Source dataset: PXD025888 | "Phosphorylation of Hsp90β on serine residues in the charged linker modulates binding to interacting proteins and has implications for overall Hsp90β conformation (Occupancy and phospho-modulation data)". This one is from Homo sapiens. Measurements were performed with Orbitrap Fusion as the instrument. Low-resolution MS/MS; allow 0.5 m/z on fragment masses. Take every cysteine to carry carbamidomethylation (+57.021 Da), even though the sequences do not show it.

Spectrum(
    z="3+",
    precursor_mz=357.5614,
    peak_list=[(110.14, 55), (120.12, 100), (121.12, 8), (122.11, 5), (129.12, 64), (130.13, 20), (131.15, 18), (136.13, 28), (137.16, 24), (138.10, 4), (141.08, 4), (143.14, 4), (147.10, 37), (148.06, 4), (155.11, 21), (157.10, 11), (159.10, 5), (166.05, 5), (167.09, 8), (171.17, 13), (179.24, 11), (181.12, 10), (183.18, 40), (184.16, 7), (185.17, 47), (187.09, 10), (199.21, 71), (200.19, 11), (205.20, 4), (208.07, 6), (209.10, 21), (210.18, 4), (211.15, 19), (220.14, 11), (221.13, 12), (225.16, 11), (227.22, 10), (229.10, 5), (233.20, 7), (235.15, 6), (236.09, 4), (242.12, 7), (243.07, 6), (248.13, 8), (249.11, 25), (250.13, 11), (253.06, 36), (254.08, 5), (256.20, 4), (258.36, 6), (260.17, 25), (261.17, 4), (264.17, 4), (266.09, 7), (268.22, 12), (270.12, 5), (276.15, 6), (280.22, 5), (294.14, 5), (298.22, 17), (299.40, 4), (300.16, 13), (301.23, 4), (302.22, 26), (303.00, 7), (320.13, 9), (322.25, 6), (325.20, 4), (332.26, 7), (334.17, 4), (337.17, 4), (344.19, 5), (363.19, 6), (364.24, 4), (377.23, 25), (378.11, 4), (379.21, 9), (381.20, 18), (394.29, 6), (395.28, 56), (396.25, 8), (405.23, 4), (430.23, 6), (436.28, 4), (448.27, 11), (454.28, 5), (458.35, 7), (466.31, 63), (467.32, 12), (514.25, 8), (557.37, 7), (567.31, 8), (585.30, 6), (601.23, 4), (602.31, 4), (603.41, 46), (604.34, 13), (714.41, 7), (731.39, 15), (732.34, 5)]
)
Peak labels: {"y1": 185.17, "y2": 298.22, "y3": 395.28, "y4": 466.31, "y5": 603.41, "y5++": 302.22, "y6": 731.39, "b2": 227.22, "y2-H2O": 280.22, "y3-H2O": 377.23, "b3-H2O": 322.25, "a2": 199.21, "imm H": 110.14, "y3-H2O iso1": 378.11, "y3 iso1": 396.25, "y4 iso1": 467.32, "y5 iso1": 604.34, "y6 iso1": 732.34}
Best match: LLLQHAPLR[+10.0083]
Probability: 0.99
Lower-ranked matches: none
Modifications: a heavy SILAC label on R9 | Explained intensity: 34% | Bond coverage: 7 of 8 | Source protein: Testis-expressed protein 10 (TEX10, Q9NXF1) | Residues: 866-874 | Protein's organism: Homo sapiens | Measured neutral mass: 1069.662 Da